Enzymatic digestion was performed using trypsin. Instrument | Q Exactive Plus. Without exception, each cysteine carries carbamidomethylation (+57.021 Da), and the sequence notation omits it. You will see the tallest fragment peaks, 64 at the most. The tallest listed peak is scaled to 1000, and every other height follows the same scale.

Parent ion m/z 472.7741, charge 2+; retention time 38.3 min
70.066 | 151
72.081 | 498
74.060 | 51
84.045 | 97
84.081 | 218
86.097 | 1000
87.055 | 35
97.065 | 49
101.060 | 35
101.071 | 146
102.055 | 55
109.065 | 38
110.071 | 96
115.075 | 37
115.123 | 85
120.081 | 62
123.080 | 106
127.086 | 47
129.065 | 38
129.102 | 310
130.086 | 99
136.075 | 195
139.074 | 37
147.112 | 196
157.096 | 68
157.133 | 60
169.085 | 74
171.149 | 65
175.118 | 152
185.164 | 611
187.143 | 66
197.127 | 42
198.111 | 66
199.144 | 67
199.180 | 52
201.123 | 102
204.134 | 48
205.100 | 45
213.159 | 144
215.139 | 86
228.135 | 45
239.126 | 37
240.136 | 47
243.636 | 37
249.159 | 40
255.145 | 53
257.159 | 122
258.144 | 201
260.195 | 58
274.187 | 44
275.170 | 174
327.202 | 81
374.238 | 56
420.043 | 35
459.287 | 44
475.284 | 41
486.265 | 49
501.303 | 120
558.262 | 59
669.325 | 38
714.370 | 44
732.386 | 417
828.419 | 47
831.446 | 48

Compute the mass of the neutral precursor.
943.534 Da [(m/z − 1.00728) × 2].

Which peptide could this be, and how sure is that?
LVGSSPSLGK (99%)

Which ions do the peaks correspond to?
70.066 P immonium; 72.081 V immonium; 84.081 K-NH3 immonium; 86.097 L/I immonium; 129.102 y1-H2O+; 130.086 y1-NH3+; 147.112 y1+; 157.096 internal VG; 185.164 a2+; 201.123 internal SL; 204.134 y2+; 213.159 b2+; 258.144 internal SLG; 501.303 y5+; 714.370 y8-H2O+; 732.386 y8+; 831.446 y9+

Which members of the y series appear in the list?
y1, y2, y5, y8 and y9.

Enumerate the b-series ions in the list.
b2.

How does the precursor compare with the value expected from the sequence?
Theoretical m/z = 472.7742, thus error = -0.2 ppm.